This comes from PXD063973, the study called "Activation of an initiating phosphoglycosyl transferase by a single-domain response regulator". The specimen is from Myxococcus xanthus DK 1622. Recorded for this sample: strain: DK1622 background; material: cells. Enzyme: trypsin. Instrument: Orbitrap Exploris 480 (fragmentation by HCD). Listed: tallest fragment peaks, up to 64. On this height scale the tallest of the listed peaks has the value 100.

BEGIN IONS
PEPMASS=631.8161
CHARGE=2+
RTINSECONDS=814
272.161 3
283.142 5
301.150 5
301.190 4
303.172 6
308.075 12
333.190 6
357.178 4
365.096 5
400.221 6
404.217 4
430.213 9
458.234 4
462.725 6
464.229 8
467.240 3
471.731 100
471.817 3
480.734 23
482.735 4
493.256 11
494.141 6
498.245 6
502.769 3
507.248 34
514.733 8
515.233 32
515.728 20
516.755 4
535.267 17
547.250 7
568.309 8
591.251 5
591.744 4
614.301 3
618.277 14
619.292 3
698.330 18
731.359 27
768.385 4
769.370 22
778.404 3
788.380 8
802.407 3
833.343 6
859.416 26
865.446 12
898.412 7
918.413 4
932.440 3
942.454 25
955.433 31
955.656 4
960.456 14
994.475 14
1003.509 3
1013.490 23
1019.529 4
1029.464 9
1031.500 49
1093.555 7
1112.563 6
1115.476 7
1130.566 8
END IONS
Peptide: SSDKEALGATAVN 99%
Calculated monoisotopic mass: 1261.6150 Da
Mass error: +2.1 ppm
Cleavages seen: 7 of 12
Protein match: Large ribosomal subunit protein uL6 (rplF, Q1D760)
Residues: 144-156
Taxon: Myxococcus xanthus
Residues whose order the peaks leave open: S1-A6
Marked peaks: int TAV (272.16) | int GATA (301.15) | b7-H2O++ (357.18) | y4+ (404.22) | b9++ (430.21) | b10-H2O++ (471.73) | b10++ (480.73) | b11-H2O++ (507.25) | b6+ (618.28) | b7+ (731.36) | b8+ (788.38) | b9+ (859.42) | b10-H2O+ (942.45) | b10+ (960.46) | a11+ (1003.51) | b11-H2O+ (1013.49) | b11+ (1031.50) | b12-H2O+ (1112.56) | b12+ (1130.57)